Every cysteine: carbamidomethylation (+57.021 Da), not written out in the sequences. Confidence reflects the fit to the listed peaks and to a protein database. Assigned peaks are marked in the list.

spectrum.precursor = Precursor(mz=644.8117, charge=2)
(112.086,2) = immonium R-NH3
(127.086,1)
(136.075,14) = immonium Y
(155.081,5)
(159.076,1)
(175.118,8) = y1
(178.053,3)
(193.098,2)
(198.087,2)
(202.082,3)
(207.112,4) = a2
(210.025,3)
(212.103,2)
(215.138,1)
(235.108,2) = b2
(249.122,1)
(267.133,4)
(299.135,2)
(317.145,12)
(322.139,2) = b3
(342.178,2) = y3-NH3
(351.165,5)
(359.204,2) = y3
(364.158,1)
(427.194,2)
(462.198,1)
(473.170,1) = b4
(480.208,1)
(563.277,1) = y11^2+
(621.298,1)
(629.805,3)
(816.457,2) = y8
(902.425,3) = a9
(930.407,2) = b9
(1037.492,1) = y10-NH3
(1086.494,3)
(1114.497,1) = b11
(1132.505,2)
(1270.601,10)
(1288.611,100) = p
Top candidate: YASESISGIPSR + a sodium ion in place of a proton (+21.982 Da) (site open)
Confidence: 0.60
Observed mass: 1287.609 Da

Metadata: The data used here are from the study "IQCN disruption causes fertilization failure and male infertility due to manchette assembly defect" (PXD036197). Organism of origin: Mus musculus. Sample details: strain: C57BL/6J; material: testis; time: 8 weeks of age; extract: calmodulin immunoprecipitation eluate. Digestion: trypsin. Instrument = Q Exactive HF. Multiply charged fragments may be listed at their singly charged m/z, since the data were charge-deconvoluted.